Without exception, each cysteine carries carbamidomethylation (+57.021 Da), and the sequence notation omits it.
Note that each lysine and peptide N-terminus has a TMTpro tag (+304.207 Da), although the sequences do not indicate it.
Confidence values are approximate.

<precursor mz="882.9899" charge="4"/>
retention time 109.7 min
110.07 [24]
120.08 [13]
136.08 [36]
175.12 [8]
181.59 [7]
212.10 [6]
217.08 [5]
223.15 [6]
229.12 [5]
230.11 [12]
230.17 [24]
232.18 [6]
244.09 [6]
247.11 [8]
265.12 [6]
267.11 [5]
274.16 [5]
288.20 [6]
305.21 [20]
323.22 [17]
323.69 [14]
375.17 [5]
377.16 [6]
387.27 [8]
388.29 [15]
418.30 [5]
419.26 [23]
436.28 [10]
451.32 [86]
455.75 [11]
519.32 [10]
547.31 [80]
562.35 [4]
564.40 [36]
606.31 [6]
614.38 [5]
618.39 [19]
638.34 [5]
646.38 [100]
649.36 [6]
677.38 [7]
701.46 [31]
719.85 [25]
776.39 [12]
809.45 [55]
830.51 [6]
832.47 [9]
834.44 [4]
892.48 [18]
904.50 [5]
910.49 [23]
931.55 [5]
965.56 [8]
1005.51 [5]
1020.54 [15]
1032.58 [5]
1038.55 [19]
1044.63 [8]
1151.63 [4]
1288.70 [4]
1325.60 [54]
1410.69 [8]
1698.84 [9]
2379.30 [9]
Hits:
* NQVYTQLSEVDQVKEDLTEHIK: confident, 99%
Modifications: only the fixed ones
Theoretical neutral mass: 3527.9293 Da
Backbone bonds with an ion: 14 of 21
Protein match: Melanoma inhibitory activity protein 2 (Mia2, Q91ZV0)
Location: 929-950
Organism: Mus musculus
Neutral mass: 3527.930 Da
Order not fixed by the main ion series: S8-K14, E15-D16
Peak labels: 110.07 (imm(H)) | 136.08 (imm(Y)) | 212.10 (int(TQ-18)) | 217.08 (int(SE)) | 229.12 (int(EV)) | 230.11 (int(TQ)) | 244.09 (int(DQ)) | 247.11 (int(YT-18)) | 265.12 (int(YT)) | 267.11 (int(EH)) | 305.21 (tag ion) | 419.26 (b1) | 451.32 (y1) | 519.32 (a2) | 547.31 (b2) | 562.35 (int(KE)) | 564.40 (y2) | 618.39 (a3) | 646.38 (b3) | 677.38 (int(KED)) | 701.46 (y3) | 809.45 (b4) | 830.51 (y4) | 892.48 (b5-18) | 910.49 (b5) | 931.55 (y5) | 965.56 (y11-18^2) | 1020.54 (b6-18) | 1038.55 (b6) | 1044.63 (y6) | 1151.63 (b7) | 1288.70 (y8)

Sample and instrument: Sample from Mus musculus. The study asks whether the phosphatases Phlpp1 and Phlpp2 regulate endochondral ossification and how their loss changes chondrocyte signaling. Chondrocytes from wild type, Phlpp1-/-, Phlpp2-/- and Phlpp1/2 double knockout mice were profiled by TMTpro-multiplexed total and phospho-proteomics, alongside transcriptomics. Experimental condition: material: chondrocytes; extract: total protein (unenriched); fraction: 12. Protease for the digest: trypsin. The instrument was Orbitrap Fusion Lumos.